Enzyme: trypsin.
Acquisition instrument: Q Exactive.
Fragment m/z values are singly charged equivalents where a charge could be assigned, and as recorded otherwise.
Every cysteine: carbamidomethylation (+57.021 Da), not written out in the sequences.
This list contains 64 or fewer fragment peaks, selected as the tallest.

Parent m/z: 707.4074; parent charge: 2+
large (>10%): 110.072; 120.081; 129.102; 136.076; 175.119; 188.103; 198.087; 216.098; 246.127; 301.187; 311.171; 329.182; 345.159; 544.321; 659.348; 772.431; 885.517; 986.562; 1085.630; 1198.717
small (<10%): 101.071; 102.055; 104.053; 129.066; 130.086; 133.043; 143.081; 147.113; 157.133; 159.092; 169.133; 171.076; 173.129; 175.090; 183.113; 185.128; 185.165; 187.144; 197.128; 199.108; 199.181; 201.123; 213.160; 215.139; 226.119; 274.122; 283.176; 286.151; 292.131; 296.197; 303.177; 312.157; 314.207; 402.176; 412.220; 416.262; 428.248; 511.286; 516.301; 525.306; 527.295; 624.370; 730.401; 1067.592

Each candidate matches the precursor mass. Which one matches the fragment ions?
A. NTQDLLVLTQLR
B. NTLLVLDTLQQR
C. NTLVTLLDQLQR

Answer: C (NTLVTLLDQLQR). Matches (b and y ions) = 4 for A, 7 for B and 13 for C.

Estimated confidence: firm
Peak identities: 101.071 (immonium Q); 173.129 (VT-CO internal); 175.119 (y1); 183.113 (VT-H2O internal); 185.165 (LV-CO internal); 187.144 (TL-CO internal); 188.103 (a2); 197.128 (TL-H2O internal); 198.087 (b2-H2O); 201.123 (VT internal); 213.160 (LV internal); 215.139 (TL internal); 216.098 (b2); 286.151 (y2-NH3); 296.197 (TLV-H2O internal); 301.187 (a3); 303.177 (y2); 311.171 (b3-H2O); 312.157 (b3-NH3); 314.207 (TLV internal); 329.182 (b3); 416.262 (y3); 428.248 (b4); 511.286 (b5-H2O); 527.295 (y4-NH3); 544.321 (y4); 624.370 (b6-H2O); 659.348 (y5); 772.431 (y6); 885.517 (y7); 986.562 (y8); 1085.630 (y9); 1198.717 (y10)